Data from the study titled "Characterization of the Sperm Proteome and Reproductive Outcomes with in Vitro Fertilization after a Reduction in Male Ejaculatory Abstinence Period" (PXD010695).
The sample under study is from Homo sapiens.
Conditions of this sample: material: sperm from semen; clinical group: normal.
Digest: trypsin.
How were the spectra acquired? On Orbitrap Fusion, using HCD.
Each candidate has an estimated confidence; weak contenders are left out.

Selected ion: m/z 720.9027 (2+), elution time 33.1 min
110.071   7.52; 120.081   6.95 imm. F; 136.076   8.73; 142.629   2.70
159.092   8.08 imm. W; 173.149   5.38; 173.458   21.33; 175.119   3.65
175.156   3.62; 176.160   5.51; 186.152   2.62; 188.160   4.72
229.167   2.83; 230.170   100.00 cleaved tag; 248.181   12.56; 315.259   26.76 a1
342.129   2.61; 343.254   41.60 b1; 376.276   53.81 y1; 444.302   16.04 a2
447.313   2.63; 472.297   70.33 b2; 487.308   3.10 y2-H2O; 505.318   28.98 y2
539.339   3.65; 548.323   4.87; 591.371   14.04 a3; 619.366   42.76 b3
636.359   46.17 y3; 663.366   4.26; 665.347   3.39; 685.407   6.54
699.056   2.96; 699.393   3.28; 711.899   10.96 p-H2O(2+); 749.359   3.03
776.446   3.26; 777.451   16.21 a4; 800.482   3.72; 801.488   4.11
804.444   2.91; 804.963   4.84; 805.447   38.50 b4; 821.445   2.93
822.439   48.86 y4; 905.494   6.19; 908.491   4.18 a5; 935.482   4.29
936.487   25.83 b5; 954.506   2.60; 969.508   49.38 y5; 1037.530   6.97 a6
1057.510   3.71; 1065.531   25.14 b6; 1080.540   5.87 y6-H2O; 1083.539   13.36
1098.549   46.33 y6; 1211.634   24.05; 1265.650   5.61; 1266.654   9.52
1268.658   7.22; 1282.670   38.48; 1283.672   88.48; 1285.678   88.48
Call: (tmt)-LEFWMEK(tmt), 99%
Monoisotopic mass: 1439.7889 Da
Precursor mass error: +1.4 ppm
Intensity explained: 63%
Source protein: Dynein regulatory complex protein 9 (IQCG, Q9H095)
Residues: 327-333
Residues whose order the peaks leave open: none